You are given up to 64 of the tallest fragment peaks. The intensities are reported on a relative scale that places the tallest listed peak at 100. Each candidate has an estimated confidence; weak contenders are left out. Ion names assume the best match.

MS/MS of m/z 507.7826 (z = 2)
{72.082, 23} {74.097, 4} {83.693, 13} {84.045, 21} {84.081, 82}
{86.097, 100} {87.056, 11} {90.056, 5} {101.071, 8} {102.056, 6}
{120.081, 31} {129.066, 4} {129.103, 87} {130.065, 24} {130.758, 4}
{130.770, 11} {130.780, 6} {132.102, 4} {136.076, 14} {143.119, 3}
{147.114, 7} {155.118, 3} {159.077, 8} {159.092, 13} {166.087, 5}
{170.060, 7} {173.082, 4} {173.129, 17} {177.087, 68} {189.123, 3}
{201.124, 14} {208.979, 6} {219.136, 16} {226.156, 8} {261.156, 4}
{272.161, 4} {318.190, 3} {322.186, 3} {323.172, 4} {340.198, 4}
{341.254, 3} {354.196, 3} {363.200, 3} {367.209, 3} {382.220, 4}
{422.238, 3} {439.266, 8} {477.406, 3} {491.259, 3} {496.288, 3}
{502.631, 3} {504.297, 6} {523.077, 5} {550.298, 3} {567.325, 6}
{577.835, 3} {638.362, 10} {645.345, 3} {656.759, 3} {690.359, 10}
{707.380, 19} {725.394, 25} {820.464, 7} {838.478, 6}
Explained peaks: [(90.056, "y1"), (177.087, "y2"), (340.198, "b3"), (439.266, "b4"), (567.325, "b5"), (638.362, "b6"), (725.394, "b7"), (363.200, "b7^2"), (838.478, "b8"), (159.077, "y2-H2O"), (272.161, "y3-H2O"), (322.186, "b3-H2O"), (323.172, "b3-NH3"), (422.238, "b4-NH3"), (550.298, "b5-NH3"), (707.380, "b7-H2O"), (354.196, "b7-H2O^2"), (820.464, "b8-H2O"), (87.056, "a1"), (72.082, "imm V"), (84.045, "imm Q-NH3"), (84.081, "imm K-NH3"), (86.097, "imm L/I"), (101.071, "imm Q")]
Likeliest peptide: NPKVQASLSA 99%
PTMs: none
Elemental formula: C43H75N13O15
Theoretical neutral mass: 1013.5506 Da
Precursor error: +0.1 ppm
Matched intensity: 54%
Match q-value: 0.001
Species: Homo sapiens
Precursor neutral mass: 1013.551 Da

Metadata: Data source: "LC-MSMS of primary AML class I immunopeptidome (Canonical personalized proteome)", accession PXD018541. Material from Homo sapiens was analysed. Recorded for this sample: material: leukemic blasts; clinical group: acute myeloid leukemia; extract: MHC class I peptides. The samples were not digested with a protease. For these measurements the instrument was Q Exactive HF.